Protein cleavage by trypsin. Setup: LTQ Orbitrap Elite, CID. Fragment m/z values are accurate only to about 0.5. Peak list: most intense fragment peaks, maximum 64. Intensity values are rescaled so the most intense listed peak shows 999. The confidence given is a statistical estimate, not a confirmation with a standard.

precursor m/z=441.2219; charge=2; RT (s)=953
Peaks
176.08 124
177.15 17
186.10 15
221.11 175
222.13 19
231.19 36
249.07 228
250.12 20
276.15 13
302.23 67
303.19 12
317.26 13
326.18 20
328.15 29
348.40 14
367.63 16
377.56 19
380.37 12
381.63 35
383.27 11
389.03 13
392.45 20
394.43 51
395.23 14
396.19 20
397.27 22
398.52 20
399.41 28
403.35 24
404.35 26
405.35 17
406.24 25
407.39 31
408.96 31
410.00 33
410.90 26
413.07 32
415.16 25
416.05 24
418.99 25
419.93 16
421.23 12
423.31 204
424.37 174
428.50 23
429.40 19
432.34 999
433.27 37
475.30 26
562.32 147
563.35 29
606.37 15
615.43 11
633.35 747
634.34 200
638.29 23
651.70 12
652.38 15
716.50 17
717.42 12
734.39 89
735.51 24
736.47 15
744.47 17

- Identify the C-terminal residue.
  K (lysine).

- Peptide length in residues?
  A total of 8 residues.

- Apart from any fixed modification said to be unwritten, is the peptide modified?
  Modifications to report: none.

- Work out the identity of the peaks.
  y3 404.35 | y4 475.30 | y5 562.32 | y6 633.35 | y7 734.39 | b2 249.07 | b2-H2O 231.19 | b3-H2O 302.23 | a2 221.11 | p-H2O++ 432.34 | y5 isotope 563.35 | y6 isotope 634.34

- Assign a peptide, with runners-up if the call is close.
  FTASAQEK
P(correct): 99%
Alternative assignments: none close